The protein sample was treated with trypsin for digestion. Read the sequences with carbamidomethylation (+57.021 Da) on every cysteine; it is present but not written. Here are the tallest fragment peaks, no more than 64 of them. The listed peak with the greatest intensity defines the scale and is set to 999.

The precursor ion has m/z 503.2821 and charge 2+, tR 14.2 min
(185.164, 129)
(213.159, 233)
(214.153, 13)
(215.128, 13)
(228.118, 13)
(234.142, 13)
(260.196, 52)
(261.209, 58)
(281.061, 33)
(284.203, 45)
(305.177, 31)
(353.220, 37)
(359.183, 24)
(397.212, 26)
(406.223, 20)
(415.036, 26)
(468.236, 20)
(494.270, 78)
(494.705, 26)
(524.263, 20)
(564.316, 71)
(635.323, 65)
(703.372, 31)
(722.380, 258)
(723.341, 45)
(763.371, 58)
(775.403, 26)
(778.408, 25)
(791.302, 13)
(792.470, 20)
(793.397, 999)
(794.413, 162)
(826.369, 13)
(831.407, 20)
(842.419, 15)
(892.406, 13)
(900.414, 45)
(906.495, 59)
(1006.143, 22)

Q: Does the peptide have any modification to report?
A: None to report.

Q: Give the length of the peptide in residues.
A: It contains 11 residues.

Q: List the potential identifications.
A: {"VLASAASTASK": 0.99}

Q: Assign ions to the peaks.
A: y2 +SK = 234.142; y3 +A = 305.177; y4 +T = 406.223; y7 +AAS = 635.323; y8 +S = 722.380; y9 +A = 793.397; y9(2+) = 397.212; y10 +L = 906.495; b2 +VL = 213.159; y9-18 = 775.403; b4-18 = 353.220; a2 = 185.164; precursor-18(2+) = 494.270

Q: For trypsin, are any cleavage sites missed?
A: No.

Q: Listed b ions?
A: b2.

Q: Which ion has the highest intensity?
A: mz=793.397; ion=y9; description=the last 9 residues (ASAASTASK), charge 1+

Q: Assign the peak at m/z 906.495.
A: Peak m/z 906.495 -> y10: the last 10 residues (LASAASTASK), charge 1+.